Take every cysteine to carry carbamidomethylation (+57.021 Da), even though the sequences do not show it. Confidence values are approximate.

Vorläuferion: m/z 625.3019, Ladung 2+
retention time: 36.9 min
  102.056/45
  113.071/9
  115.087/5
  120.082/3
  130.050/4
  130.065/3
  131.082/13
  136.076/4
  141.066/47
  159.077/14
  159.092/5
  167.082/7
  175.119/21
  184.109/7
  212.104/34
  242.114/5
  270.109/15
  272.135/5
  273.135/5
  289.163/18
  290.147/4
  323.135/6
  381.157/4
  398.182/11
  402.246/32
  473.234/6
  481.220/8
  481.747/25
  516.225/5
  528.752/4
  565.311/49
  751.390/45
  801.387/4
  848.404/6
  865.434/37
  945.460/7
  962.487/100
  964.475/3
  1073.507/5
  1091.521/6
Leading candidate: GTEPNWYLNR 0.99
PTMs: none; Elemental formula: C56H80N16O17; Calculated monoisotopic mass: 1248.5887 Da; Precursor mass error: +0.4 ppm; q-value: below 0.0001; Source protein: Sterol-4-alpha-carboxylate 3-dehydrogenase ERG26, decarboxylating (FUG_LOCUS257675, A0A4U9EP75); Location: 329-338; Taxon: Gibberella zeae; Observed mass: 1248.589 Da; Stretches of unproven order: G1-T2
Fragment assignments: y7 (962.487); y4 (565.311); b2-H2O (141.066); imm(E) (102.056); y5 (751.390); y6 (865.434); int PN (212.104); y3 (402.246); y7 2+ (481.747); y1 (175.119); y2 (289.163); b3-H2O (270.109); b2 (159.077); a2 (131.082); int PNW (398.182); int PN-CO (184.109); y7-NH3 (945.460); y7-NH3 2+ (473.234); y6-NH3 (848.404); y8 (1091.521); y2-NH3 (272.135); imm(W) (159.092); imm(Y) (136.076)

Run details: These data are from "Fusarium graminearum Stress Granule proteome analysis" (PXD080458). Source species: Fusarium graminearum. The sample: extract: stress granule-enriched fraction. The peptides come from proteins digested with trypsin. The mass spectrometer was Q Exactive.